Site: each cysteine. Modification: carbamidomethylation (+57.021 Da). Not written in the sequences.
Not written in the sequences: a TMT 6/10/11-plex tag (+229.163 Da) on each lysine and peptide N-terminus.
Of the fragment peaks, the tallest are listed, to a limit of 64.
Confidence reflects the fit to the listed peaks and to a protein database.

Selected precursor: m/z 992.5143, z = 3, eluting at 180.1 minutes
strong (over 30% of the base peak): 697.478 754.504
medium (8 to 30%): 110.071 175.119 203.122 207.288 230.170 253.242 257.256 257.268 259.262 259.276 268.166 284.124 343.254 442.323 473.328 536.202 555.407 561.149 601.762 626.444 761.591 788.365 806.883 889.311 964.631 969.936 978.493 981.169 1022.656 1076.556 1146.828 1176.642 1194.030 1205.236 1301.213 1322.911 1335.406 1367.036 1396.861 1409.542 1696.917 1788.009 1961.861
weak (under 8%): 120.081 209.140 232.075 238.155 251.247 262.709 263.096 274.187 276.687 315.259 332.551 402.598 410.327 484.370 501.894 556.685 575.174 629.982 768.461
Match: LVLAAGPLGIMQACCDVAFNYAHVR
ID confidence: good, 90%
PTMs: only the fixed ones
Formula: C129[13C]4H212N35[15N]O35S3
Calculated monoisotopic mass: 2974.5183 Da
Precursor mass error: +0.9 ppm
Matched intensity: 41%
Cleavages seen: 10 of 24
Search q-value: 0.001
Precursor neutral mass: 2974.521 Da
Peak annotations:
- 110.071: immonium H
- 120.081: immonium F
- 175.119: y1
- 230.170: cleaved tag
- 268.166: internal-GPL
- 274.187: y2
- 315.259: a1
- 343.254: b1
- 442.323: b2
- 555.407: b3
- 626.444: b4
- 697.478: b5
- 754.504: b6
- 964.631: b8
- 1076.556: y9

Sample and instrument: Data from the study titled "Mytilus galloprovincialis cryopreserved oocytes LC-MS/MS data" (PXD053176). Taxonomy: Mytilus galloprovincialis. Conditions of this sample: material: oocytes; multiplexed conditions: seawater control, DMSO 1.5 M, ethylene glycol 1.5 M, each cryoprotectant with flash freezing or monitored slow freezing; fraction: 8. Cleavage enzyme: trypsin. Spectra from LTQ Orbitrap Elite.